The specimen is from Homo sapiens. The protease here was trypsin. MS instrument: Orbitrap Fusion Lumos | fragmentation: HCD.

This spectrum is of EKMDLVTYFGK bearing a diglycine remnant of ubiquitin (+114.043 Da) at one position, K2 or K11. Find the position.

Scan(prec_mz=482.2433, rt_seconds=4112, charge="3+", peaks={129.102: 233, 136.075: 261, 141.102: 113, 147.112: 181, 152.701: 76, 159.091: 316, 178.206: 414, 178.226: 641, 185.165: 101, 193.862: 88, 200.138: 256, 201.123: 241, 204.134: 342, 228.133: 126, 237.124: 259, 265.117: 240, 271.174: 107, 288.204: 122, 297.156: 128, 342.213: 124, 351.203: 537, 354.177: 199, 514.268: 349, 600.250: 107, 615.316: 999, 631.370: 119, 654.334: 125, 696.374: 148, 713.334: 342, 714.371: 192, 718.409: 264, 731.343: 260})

The ions y3 at 351.203, y4 at 514.268 and y5 at 615.316 fit K2 and not K11. Site assignment: K2 (EK[+114.0429]MDLVTYFGK).

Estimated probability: 0.99
Assigned peaks: 147.11 y1; 204.13 y2; 351.20 y3; 514.27 y4; 615.32 y5; 714.37 y6; 731.34 b5; 129.10 y1-H2O; 696.37 y6-H2O; 354.18 b2-H2O; 600.25 b4-H2O; 713.33 b5-H2O; 201.12 internal-VT; 237.12 internal-TY-CO; 265.12 internal-TY; 136.08 imm(Y)